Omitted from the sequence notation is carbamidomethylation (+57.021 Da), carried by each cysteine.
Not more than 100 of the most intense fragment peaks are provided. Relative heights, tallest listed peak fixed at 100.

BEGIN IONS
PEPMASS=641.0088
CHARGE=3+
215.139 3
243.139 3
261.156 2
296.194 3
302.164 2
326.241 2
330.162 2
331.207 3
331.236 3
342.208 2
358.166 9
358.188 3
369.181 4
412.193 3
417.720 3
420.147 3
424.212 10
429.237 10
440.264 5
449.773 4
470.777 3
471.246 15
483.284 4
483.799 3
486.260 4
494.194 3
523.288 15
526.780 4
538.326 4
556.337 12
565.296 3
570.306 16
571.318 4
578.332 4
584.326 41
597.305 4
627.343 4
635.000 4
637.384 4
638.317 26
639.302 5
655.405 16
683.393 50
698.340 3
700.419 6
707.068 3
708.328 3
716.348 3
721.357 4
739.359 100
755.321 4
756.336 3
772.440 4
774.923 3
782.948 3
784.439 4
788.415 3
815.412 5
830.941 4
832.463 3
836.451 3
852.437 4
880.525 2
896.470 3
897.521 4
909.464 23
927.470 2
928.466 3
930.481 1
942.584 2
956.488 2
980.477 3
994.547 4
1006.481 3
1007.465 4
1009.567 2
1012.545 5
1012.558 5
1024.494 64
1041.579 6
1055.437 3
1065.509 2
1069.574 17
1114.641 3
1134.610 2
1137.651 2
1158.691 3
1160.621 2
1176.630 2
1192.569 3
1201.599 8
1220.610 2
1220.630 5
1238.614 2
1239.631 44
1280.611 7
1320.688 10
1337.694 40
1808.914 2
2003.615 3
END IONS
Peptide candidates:
#1 LEDLIVK[+86.0368]DGLTDVYNK - very likely, 90%
Modifications: hydroxyisobutyrylation on K7 | Elemental formula: C86H141N19O30 | Matched intensity: 67% | Backbone bonds with an ion: 13 of 15 | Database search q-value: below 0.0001 | Protein: Acetyl-CoA acetyltransferase, mitochondrial (Acat1, Q8QZT1) | Residues: 172-187 | Organism: Mus musculus
Annotation:
a(2)+	215.14
b(2)+	243.14
y(2)+	261.16
int. LIV	326.24
a(3)+	330.16
b(3)+	358.17
y(7)-H2O++	417.72
y(3)+	424.21
int. VK[+86.0368]D	429.24
b(7)-H2O++	440.26
b(4)+	471.25
y(4)+	523.29
b(9)-NH3++	526.78
a(5)+	556.34
b(5)+	584.33
precursor-H2O+++	635.00
y(5)+	638.32
a(6)+	655.41
b(6)+	683.39
y(6)-H2O+	721.36
y(6)+	739.36
b(14)++	830.94
y(7)+	852.44
b(7)+	897.52
y(8)+	909.46
b(8)-H2O+	994.55
y(9)-H2O+	1006.48
y(9)-NH3+	1007.47
b(8)+	1012.56
y(9)+	1024.49
a(9)+	1041.58
b(9)+	1069.57
y(10)-H2O+	1220.61
y(10)+	1238.61
y(11)-NH3+	1320.69
y(11)+	1337.69

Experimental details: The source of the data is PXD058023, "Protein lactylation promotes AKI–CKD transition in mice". The sample derives from Mus musculus. Sample details: material: kidney. The peptides come from proteins digested with trypsin. MS used: timsTOF Pro. Where isotope peaks gave a fragment's charge, it was converted to its singly charged m/z.